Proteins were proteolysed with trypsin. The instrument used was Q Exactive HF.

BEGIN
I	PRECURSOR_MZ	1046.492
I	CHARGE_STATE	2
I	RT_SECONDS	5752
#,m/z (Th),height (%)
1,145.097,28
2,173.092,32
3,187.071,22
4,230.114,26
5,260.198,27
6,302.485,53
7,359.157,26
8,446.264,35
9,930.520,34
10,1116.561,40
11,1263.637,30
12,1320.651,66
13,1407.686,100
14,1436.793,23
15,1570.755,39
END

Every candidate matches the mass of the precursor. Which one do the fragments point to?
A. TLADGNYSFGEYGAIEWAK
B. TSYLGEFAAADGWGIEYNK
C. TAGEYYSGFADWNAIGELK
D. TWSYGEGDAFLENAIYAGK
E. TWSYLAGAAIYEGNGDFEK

C, that is, TAGEYYSGFADWNAIGELK.

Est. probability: 0.99
Explained peaks: 145.10 -> a2, 173.09 -> b2, 187.07 -> GE internal, 230.11 -> b3, 260.20 -> y2, 359.16 -> b4, 446.26 -> y4, 930.52 -> y8, 1116.56 -> y10, 1263.64 -> y11, 1320.65 -> y12, 1407.69 -> y13, 1570.76 -> y14